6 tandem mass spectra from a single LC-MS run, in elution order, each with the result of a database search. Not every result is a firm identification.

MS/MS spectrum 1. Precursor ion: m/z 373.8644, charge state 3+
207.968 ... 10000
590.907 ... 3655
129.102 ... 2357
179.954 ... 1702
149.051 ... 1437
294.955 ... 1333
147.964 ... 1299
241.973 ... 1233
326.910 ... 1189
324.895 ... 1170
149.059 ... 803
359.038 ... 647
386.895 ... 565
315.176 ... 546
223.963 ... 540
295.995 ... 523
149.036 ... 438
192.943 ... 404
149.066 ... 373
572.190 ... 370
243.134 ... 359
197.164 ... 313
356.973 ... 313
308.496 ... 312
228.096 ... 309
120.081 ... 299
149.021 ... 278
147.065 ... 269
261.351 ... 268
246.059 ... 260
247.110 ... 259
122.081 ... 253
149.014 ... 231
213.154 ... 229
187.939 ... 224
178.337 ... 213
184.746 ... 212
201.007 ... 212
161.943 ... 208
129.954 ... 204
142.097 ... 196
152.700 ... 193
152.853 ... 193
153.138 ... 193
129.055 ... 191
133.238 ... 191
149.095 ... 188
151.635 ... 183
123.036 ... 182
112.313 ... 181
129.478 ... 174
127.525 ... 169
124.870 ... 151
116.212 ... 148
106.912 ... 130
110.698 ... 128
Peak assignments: none
Rank 1: none found

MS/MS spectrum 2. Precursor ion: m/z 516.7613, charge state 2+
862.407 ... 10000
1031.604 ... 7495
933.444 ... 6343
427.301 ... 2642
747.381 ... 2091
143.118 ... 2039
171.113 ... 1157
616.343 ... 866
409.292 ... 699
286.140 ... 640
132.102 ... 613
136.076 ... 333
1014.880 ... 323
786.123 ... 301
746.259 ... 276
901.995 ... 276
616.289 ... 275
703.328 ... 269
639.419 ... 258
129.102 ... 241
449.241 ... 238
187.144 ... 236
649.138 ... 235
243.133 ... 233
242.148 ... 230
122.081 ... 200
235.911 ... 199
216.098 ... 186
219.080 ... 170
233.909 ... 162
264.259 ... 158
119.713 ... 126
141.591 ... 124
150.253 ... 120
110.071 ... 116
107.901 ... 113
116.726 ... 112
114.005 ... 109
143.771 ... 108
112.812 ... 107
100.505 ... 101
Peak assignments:
m/z 132.102: y1 +L
m/z 616.343: y5
m/z 747.381: y6 +M
m/z 862.407: y7 +D
m/z 933.444: y8 +A
m/z 171.113: b2 +VA
m/z 286.140: b3 +D
m/z 242.148: y2-H2O
m/z 243.133: y2-NH3
m/z 143.118: a2
Rank 1: VADMERAQL
Conf.: 95%
Mass error: +1.0 ppm; Explained intensity: 60%; Organism: Homo sapiens

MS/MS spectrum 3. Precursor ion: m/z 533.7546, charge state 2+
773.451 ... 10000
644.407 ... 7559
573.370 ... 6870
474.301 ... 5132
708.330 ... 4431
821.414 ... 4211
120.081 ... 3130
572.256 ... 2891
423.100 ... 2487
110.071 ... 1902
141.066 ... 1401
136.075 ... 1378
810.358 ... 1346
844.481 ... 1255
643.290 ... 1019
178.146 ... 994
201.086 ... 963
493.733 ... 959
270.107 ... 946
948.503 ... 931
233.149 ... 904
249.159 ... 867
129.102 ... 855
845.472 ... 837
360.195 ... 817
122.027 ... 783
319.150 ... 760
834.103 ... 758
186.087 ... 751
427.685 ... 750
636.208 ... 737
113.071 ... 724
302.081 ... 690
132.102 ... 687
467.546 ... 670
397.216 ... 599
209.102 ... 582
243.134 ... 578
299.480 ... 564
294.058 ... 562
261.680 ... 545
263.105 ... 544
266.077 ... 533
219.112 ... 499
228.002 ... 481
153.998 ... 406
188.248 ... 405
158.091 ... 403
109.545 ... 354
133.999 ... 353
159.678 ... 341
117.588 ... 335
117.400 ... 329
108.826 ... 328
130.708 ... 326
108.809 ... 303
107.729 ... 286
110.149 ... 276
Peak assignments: none
Rank 1: unidentified

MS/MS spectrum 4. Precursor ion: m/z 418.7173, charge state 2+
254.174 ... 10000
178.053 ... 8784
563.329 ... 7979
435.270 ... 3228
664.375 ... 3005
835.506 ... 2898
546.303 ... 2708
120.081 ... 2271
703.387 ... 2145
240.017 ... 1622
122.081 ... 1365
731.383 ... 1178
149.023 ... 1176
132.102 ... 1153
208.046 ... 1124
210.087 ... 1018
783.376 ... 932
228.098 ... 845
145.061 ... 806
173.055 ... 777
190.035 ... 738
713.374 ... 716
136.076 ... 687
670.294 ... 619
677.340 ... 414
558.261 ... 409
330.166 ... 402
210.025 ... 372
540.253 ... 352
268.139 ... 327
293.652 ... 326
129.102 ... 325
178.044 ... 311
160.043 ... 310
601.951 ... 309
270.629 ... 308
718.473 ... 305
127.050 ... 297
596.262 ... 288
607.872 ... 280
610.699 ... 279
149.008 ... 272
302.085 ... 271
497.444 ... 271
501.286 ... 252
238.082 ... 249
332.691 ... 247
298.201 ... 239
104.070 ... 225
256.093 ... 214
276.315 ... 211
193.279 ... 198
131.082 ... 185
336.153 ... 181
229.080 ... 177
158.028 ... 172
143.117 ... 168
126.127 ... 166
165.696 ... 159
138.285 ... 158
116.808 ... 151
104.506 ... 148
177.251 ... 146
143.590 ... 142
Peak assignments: none
Rank 1: unknown

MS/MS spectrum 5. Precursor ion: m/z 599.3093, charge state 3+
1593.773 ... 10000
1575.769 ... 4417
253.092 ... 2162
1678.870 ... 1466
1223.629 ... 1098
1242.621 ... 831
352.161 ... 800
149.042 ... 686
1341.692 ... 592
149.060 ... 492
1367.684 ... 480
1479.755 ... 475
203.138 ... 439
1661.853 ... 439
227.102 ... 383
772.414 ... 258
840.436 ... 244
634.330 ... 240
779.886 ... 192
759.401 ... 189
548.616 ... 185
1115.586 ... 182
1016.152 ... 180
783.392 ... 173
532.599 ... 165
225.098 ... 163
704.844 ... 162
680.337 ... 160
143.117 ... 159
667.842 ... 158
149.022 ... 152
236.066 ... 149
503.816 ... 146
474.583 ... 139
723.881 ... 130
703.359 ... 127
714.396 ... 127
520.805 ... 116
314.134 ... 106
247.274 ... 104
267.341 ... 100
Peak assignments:
m/z 203.138: y2 +LA
m/z 772.414: y15²⁺
m/z 253.092: b2 +DH
m/z 352.161: b3 +V
m/z 680.337: b6 +TNL
m/z 1223.629: b11
m/z 1593.773: b15
m/z 1575.769: b15-H2O
m/z 225.098: a2
m/z 227.102: int PE
m/z 314.134: int PES
Rank 1: DHVTNLRKMGAPESGLA
Conf.: 90%
Mass error: +0.8 ppm; Explained intensity: 69%; Organism: Homo sapiens

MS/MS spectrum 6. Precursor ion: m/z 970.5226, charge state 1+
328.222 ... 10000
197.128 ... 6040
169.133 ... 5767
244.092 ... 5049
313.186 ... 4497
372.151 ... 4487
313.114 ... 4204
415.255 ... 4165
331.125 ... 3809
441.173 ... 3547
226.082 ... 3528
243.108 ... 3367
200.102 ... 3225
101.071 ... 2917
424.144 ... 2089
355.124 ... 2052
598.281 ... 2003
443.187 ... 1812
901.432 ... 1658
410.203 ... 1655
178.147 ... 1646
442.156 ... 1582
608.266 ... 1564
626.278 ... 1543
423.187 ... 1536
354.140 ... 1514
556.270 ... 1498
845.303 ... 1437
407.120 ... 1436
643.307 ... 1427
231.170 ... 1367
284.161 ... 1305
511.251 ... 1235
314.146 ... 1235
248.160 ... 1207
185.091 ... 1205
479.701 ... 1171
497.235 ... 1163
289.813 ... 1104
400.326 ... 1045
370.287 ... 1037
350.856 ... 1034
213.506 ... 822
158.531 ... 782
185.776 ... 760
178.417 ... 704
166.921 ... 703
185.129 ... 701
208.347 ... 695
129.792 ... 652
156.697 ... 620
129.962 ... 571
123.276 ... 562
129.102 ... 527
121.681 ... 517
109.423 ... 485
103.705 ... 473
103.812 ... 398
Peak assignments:
m/z 231.170: y2 +VL
m/z 328.222: y3 +P
m/z 415.255: y4 +S
m/z 185.129: b2 +IA
m/z 313.186: b3 +Q
m/z 556.270: b5 +NE
m/z 643.307: b6 +S
m/z 410.203: b4-NH3
m/z 626.278: b6-NH3
m/z 284.161: int SPV
m/z 313.114: int NES-H2O
m/z 314.146: int AQN
m/z 331.125: int NES
m/z 354.140: int QNE-H2O
m/z 372.151: int QNE
m/z 443.187: int AQNE
m/z 101.071: Imm-Q
Rank 1: IAQNESPVL
Conf.: 90%
Mass error: +2.3 ppm; Explained intensity: 42%; Organism: Homo sapiens

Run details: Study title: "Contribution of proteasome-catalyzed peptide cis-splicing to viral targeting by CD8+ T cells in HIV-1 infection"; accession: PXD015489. The sample originates from Homo sapiens. The study asks whether proteasome-catalyzed peptide cis-splicing generates HLA class I-bound HIV-1 epitopes on infected cells. HLA-I peptides were immunoprecipitated from HIV-1-infected and uninfected human cell lines (C8166 T cells and CD4.221 single HLA allele transfectants) and sequenced de novo by LC-MS/MS to find spliced viral peptides. Sample details: strain: CD4.221 HLA-C*03:03 transfectant; material: B cell line cells; treatment: HIV-1 NL4-3 infection; extract: HLA class I-bound peptides (W6/32 immunoprecipitation). There was no protease digestion in this experiment. Source instrument: Orbitrap Fusion Lumos.